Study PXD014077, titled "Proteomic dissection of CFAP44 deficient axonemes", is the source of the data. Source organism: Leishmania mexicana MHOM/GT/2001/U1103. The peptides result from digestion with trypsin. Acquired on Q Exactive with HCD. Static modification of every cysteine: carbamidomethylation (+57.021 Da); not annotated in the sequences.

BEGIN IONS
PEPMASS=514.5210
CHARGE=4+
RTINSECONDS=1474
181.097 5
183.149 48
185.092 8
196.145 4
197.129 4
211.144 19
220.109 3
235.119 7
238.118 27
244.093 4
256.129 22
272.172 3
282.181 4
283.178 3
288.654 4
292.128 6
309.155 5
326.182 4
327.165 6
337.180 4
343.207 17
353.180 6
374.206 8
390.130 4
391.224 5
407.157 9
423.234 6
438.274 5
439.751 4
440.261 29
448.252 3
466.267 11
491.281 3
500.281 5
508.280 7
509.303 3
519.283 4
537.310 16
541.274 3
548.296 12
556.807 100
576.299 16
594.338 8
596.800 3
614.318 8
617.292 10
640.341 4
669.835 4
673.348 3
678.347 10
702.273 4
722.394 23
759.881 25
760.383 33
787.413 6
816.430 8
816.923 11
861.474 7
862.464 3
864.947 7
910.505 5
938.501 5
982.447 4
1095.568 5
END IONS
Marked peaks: 343.207 y3, 440.261 y4, 594.338 y6, 722.394 y8, 439.751 y9^2+, 508.280 y10^2+, 556.807 y11^2+, 614.318 y12^2+, 678.347 y13^2+, 816.430 y15^2+, 864.947 y16^2+, 256.129 b3, 327.165 b4, 537.310 b6, 759.881 b15^2+, 326.182 y3-17, 423.234 y4-17, 861.474 y9-17, 1095.568 y11-17, 548.296 y11-17^2+, 669.835 y13-17^2+, 238.118 b3-18, 309.155 b4-18, 519.283 b6-18, 183.149 int(PI-28), 185.092 int(PS), 211.144 int(PI), 235.119 int(PH), 244.093 int(QD), 282.181 int(API), 292.128 int(YQ), 353.180 int(PSAP), 374.206 int(PIY), 407.157 int(YQD), 466.267 int(PSAPI), 576.299 int(PHRGAG), 617.292 int(PIYQD), 760.383 b15^2+ isotope
Possible identities:
* APSAPIYQDPHRGAGPPPAR - 99%
Modified residues: none; Calculated monoisotopic mass: 2054.0446 Da; Mass error: +5.0 ppm; Cleavages seen: 14 of 19; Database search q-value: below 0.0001; Residues whose order the peaks leave open: A1-S3, G13-A14, P18-R20